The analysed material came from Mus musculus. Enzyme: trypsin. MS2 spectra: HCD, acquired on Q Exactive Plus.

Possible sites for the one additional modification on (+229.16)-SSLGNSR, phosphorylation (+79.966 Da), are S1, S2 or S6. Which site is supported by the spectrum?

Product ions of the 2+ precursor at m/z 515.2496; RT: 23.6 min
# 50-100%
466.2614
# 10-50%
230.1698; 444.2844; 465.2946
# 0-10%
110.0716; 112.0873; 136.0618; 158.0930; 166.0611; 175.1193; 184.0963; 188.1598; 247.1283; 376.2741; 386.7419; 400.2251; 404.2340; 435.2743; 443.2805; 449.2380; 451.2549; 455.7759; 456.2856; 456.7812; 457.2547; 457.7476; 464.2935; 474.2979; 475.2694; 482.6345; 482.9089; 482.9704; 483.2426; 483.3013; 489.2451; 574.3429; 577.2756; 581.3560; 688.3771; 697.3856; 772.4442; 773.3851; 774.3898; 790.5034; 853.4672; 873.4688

Position of the modification: S6. Written out: (+229.16)-SSLGNS(+79.97)R. The observation of b2 at 404.2340, b4 at 574.3429 and b5 at 688.3771 is consistent with S6 and inconsistent with S2. ion(s): b2 at 404.2340, b4 at 574.3429 and b5 at 688.3771 | fits: S6 | does not fit: S1.

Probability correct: 0.95
Explained peaks:
ion	m/z
y1 +R	175.1193
b2 +(+229.16)-SS	404.2340
b4 +LG	574.3429
b5 +N	688.3771
y1-NH3	158.0930
prec-H3PO4++	466.2614
Imm-R-NH3	112.0873
cleaved tag	230.1698